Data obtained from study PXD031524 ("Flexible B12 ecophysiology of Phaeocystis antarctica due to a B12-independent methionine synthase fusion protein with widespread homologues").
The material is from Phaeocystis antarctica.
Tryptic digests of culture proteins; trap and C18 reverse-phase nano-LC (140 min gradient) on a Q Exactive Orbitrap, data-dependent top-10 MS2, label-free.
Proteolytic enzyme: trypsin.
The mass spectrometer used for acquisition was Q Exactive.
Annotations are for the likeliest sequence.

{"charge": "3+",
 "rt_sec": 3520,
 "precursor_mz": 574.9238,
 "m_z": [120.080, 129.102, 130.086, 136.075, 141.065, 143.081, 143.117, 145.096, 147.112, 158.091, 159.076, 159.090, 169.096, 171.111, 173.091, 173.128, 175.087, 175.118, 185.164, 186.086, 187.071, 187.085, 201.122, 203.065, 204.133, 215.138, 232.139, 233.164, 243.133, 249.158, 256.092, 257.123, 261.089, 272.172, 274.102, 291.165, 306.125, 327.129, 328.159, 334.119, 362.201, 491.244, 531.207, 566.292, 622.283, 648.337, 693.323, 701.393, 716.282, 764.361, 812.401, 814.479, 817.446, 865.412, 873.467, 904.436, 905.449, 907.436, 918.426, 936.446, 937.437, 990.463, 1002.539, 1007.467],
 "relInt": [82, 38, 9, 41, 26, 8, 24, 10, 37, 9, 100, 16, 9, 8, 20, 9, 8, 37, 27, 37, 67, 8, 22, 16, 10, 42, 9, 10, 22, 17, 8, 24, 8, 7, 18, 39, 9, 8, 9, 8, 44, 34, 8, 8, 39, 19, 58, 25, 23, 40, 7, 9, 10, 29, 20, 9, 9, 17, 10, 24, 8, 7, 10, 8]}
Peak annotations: 147.112 is y1+ +K, 204.133 is y2+ +G, 291.165 is y3+ +S, 362.201 is y4+ +A, 491.244 is y5+ +E, 622.283 is y6+ +M, 693.323 is y7+ +A, 764.361 is y8+ +A, 865.412 is y9+ +T, 936.446 is y10+ +A, 1007.467 is y11+ +A, 187.071 is b2+ +DA, 274.102 is b3+ +S, 531.207 is b6+ +DAA, 716.282 is b8+ +NA, 129.102 is y1-H2O+, 130.086 is y1-NH3+, 173.091 is y4-NH3++, 918.426 is y10-H2O+, 990.463 is y11-NH3+, 256.092 is b3-H2O+, 159.076 is a2+, 143.081 is AA internal, 158.091 is AN-CO internal, 186.086 is AN internal, 203.065 is SD internal, 257.123 is AAN internal, 261.089 is ME internal, 328.159 is AANA internal
Call: DASDAANAAATAAMEASGK, probability 99%
Modifications: none
Formula: C67H111N21O30S
Calculated monoisotopic mass: 1721.7526 Da
Precursor mass error: -1.8 ppm
Explained intensity: 56%
Bond coverage: 14 of 18
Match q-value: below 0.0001
From protein: Uncharacterized protein (PANT1444_LOCUS8361, A0A7S0HLR3)
Protein positions: 162-180
Species: Phaeocystis antarctica
Measured neutral mass: 1721.750 Da
Residues the ladder does not order: D1-A2, D4-A6, N7-A8